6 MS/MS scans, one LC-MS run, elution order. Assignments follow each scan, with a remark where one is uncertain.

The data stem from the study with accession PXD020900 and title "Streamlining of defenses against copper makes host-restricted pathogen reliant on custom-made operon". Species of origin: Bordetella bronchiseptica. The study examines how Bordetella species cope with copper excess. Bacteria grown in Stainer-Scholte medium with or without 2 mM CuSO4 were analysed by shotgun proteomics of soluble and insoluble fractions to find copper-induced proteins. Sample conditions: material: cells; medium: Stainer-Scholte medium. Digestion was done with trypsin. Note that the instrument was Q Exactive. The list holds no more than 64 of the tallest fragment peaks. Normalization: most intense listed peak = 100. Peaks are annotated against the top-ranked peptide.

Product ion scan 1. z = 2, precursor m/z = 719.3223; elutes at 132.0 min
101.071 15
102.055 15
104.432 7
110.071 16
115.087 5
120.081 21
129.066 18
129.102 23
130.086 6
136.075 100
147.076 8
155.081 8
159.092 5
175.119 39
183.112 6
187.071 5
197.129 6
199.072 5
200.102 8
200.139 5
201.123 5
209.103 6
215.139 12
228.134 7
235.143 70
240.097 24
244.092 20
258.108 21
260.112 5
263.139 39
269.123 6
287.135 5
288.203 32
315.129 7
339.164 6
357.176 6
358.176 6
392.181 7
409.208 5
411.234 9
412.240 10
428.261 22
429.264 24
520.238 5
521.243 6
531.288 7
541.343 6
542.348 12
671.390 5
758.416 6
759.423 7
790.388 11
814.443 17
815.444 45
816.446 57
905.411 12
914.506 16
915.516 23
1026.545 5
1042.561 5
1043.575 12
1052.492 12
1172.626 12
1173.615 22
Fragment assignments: 175.12 y1 +R, 531.29 y5, 790.39 y8 +AGM, 905.41 y9 +D, 187.07 b2 +AD, 244.09 b3 +G, 315.13 b4 +A, 287.14 y2-NH3, 102.06 imm E, 120.08 imm F
Candidates:
1. ADGAAFDAGMGGIER, 90%
Modifications: none; Protein match: Cell division protein ZipA (L490_3584, A0ABR4RJH0)

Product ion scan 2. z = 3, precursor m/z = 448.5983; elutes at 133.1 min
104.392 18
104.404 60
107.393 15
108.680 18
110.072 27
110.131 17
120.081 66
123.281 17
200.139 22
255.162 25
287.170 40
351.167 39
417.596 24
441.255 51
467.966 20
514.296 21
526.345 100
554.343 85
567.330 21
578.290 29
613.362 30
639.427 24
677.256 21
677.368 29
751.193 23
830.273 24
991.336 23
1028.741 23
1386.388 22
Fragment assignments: 351.17 y3 +M[Oxidation]GK, 578.29 y5 +NI, 677.37 y6 +V, 441.26 b4, 554.34 b5 +L, 287.17 y3-CH4SO, 514.30 y5-CH4SO, 613.36 y6-CH4SO, 526.35 a5
Candidates:
1. GRLNLLVNIM[Oxidation]GK, 90%
Modifications: oxidation on M10; Protein match: oxoglutarate dehydrogenase (succinyl-transferring) (sucA, A0ABR4RIU2)

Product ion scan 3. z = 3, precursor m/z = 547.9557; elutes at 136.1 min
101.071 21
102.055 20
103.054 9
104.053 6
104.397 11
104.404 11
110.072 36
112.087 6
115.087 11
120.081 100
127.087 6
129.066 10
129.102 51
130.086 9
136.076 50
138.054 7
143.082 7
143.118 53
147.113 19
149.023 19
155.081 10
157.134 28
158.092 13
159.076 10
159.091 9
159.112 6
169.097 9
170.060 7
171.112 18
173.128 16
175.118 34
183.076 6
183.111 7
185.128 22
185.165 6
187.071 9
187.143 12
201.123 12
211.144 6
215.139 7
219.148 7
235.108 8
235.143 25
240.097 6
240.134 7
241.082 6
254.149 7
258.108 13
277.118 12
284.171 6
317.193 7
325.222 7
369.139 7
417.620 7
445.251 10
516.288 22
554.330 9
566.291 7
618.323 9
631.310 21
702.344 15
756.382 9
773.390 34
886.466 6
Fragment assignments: 175.12 y1 +R, 317.19 y3 +AA, 445.25 y4 +Q, 516.29 y5 +A, 631.31 y6 +D, 702.34 y7 +A, 773.39 y8 +A, 886.47 y9 +I, 185.13 b2 +IA, 756.38 b7, 158.09 y1-NH3, 254.15 b3-H2O, 157.13 a2, 258.11 int(AAD), 101.07 imm Q, 102.06 imm E, 112.09 imm R-NH3
Candidates:
1. IASVQQEIAADAQAAR, 99%
Modifications: none; Protein match: ABC transporter, ATP-binding protein YheS (L490_1987, A0ABR4RCH1)

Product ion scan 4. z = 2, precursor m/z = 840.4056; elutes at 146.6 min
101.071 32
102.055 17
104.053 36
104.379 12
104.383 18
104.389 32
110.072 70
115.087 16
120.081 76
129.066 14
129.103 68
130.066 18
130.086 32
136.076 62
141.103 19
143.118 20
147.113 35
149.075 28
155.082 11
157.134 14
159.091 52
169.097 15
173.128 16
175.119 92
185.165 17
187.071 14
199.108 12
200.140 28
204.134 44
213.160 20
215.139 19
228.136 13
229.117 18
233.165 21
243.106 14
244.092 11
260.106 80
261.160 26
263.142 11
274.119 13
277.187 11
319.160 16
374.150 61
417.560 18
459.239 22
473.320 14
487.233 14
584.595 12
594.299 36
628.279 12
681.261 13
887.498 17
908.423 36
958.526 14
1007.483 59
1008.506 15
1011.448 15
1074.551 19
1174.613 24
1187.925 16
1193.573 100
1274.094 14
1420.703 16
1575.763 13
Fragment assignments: 175.12 y1 +R, 594.30 y4 +QQY, 908.42 y7 +QAD, 1007.48 y8 +V, 1193.57 y9 +W, 1420.70 y11 +NI, 260.11 b2 +MQ, 374.15 b3 +N, 487.23 b4 +I, 459.24 a4, 101.07 imm Q, 104.05 imm M, 136.08 imm Y, 159.09 imm W
Candidates:
1. MQNIWVQADQQYR, 99%
Modifications: none; Protein match: Efflux pump membrane transporter (L490_3194, A0ABR4R9F6)

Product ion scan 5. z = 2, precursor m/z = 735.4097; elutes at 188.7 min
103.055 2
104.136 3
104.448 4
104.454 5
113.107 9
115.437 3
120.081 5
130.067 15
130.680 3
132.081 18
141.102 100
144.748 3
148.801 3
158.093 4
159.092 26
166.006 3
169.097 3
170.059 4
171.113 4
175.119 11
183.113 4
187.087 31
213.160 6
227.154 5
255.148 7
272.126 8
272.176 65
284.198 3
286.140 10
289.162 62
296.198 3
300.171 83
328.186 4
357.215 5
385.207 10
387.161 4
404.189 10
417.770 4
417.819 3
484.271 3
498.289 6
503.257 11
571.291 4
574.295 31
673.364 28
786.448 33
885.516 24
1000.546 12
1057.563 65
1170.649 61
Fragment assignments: 175.12 y1 +R, 289.16 y3 +GG, 404.19 y4 +D, 503.26 y5 +V, 574.30 y6 +A, 673.36 y7 +V, 786.45 y8 +L, 885.52 y9 +V, 1000.55 y10 +D, 1057.56 y11 +G, 1170.65 y12 +L, 300.17 b2 +LW, 158.09 y1-NH3, 387.16 y4-NH3, 272.18 a2, 171.11 int(LG), 213.16 int(VL), 272.13 int(GDV), 284.20 int(LVA), 286.14 int(LGD), 328.19 int(DVL), 385.21 int(LGDV), 159.09 imm W
Candidates:
1. LWLGDVLVAVDGGR, 99%
Modifications: none; Protein match: Arginine biosynthesis bifunctional protein ArgJ (argJ, Q7WF54)

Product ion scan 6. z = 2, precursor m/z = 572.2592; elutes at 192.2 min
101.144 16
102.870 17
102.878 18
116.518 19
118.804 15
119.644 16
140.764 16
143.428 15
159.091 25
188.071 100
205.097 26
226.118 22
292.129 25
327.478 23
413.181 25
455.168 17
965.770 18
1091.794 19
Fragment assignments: 205.10 y1 +W, 292.13 y2 +S, 413.18 b4-NH3, 226.12 int(PGA), 159.09 imm W
Candidates:
1. QFPGAYSTSW, 60%